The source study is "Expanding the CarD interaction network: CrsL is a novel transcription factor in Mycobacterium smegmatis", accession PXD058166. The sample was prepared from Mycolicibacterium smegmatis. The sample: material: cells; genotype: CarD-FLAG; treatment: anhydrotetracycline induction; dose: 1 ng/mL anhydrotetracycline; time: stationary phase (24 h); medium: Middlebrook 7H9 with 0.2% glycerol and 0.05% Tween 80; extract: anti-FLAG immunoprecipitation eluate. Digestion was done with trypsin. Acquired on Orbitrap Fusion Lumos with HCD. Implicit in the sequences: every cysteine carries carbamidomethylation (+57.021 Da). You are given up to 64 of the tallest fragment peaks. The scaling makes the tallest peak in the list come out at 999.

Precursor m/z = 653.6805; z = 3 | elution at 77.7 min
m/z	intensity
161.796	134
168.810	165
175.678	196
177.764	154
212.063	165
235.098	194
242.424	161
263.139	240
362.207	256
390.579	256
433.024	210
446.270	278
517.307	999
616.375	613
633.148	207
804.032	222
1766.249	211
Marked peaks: y4 (446.270), y5 (517.307), y6 (616.375), b2 (263.139), b3 (362.207)
Proposed peptide: VYVLESVYDQFVAATVR
Match probability: 0.90
Modifications: none
Formula: C91H139N21O27
Share of listed intensity explained: 51%
Cleavages seen: 5 of 16
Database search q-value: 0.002
Source protein: Aldehyde dehydrogenase (MSMEG_0889, A0QQV4)
Location: 284-300
Measured neutral mass: 1958.020 Da
Stretches of unproven order: V1-Y2, L4-F11, A14-R17